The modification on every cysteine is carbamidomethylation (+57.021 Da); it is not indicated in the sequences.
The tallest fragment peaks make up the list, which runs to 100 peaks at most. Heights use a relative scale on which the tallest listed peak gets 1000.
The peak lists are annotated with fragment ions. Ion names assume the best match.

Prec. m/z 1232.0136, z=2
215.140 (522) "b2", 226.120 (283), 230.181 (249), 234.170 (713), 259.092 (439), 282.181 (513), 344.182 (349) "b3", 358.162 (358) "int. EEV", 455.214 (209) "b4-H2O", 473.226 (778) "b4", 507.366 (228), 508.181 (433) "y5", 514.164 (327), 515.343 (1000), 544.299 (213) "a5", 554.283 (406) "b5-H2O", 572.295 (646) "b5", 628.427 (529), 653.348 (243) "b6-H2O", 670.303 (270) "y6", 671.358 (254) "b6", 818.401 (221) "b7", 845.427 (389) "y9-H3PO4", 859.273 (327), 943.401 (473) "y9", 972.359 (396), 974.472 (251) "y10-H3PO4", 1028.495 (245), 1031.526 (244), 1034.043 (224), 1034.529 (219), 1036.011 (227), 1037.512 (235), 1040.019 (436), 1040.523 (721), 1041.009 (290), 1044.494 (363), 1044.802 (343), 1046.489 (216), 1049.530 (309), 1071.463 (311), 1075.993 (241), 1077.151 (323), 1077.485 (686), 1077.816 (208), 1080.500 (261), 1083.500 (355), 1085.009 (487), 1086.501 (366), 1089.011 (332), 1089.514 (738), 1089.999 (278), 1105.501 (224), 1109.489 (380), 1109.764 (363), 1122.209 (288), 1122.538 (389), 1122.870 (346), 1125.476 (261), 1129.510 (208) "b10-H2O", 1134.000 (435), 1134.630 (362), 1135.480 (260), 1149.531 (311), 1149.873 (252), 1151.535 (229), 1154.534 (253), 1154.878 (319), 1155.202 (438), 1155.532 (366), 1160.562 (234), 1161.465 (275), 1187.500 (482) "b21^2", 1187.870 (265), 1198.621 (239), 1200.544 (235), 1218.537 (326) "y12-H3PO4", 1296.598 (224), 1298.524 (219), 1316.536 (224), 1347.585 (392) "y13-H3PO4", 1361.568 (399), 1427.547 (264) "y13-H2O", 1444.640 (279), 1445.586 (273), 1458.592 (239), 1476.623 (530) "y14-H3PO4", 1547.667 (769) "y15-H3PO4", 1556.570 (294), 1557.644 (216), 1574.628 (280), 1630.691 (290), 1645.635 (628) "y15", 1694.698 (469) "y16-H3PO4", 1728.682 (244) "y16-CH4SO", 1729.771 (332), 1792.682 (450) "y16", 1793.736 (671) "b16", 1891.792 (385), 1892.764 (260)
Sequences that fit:
1) TLEEVVM[Oxidation]AEEEDEGTDR[Label:13C(6)]PGS[Phospho]PA (prob. 0.99)
Modifications: oxidation on M7, a heavy SILAC label on R17 and phosphorylation on S20
Calculated monoisotopic mass: 2462.0139 Da
Matched intensity: 32%
Cleavages seen: 10 of 21
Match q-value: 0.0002
From protein: SAC3 domain-containing protein 1 (SAC3D1, A6NKF1)
Observed mass: 2462.013 Da
Order not fixed by the main ion series: T1-L2, A8-E13, G14-D16, P18-P21

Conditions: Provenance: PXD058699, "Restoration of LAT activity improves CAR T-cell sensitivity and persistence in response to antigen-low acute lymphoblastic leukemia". The sample was sourced from Homo sapiens. Sample conditions: strain: Jurkat (CD22BBz CAR clone) co-incubated with NALM6; material: cells; time: 15 min co-incubation; extract: phosphopeptides (TiO2 and Fe-NTA enrichment); fraction: high pH fraction 6. Peptides were produced with trypsin as the protease. Instrument = Q Exactive HF-X; fragmentation = HCD.